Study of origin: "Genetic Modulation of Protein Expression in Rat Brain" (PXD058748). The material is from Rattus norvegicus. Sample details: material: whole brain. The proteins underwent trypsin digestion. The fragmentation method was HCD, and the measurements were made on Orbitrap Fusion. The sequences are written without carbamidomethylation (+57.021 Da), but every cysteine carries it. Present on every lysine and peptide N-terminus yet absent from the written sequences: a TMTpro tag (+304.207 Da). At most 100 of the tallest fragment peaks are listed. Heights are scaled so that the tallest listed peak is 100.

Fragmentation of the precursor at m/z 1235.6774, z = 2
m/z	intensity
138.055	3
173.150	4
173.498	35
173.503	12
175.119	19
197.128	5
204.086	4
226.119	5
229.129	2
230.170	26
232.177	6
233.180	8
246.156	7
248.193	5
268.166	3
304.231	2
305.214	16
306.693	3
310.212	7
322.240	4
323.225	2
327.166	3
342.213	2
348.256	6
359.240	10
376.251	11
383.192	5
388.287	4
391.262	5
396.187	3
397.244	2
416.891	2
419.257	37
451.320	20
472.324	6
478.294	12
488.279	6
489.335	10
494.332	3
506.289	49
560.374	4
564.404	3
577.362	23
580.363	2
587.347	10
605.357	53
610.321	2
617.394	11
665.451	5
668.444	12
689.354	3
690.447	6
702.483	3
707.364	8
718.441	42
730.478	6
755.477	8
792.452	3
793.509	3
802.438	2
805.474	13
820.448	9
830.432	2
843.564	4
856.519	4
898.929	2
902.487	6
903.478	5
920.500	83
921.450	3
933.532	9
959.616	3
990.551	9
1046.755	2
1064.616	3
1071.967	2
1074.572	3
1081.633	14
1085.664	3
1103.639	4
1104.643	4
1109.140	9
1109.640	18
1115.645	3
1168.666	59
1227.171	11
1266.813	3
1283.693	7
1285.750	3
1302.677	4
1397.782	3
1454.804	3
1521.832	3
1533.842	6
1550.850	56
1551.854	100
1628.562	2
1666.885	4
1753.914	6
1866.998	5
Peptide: NSVLSDPGLDSPQTSPVILAR - 0.99
Mods: only the fixed ones
Error: +0.1 ppm
Backbone bonds with an ion: 17 of 20
Organism: Rattus norvegicus
Observed mass: 2469.340 Da
Peak annotations: 175.12 -> y1; 197.13 -> int PV; 226.12 -> int PQ; 229.13 -> y2-17; 246.16 -> y2; 268.17 -> int PGL; 305.21 -> whole tag; 310.21 -> int PVI; 327.17 -> int PQT; 342.21 -> y3-17; 359.24 -> y3; 383.19 -> int DPGL; 391.26 -> a1; 397.24 -> int SPVI; 419.26 -> b1; 472.32 -> y4; 478.29 -> a2; 488.28 -> b2-18; 494.33 -> int PVILA; 506.29 -> b2; 577.36 -> a3; 587.35 -> b3-18; 605.36 -> b3; 610.32 -> int PQTSPV; 668.44 -> y6; 690.45 -> a4; 718.44 -> b4; 755.48 -> y7; 805.47 -> b5; 856.52 -> y8; 902.49 -> b6-18; 903.48 -> b6-17; 920.50 -> b6; 1064.62 -> y10-17; 1074.57 -> b8; 1081.63 -> y10; 1168.67 -> y11; 1227.17 -> prec-17^2+; 1283.69 -> y12; 1302.68 -> b10; 1550.85 -> y15; 1551.85 -> y15 iso1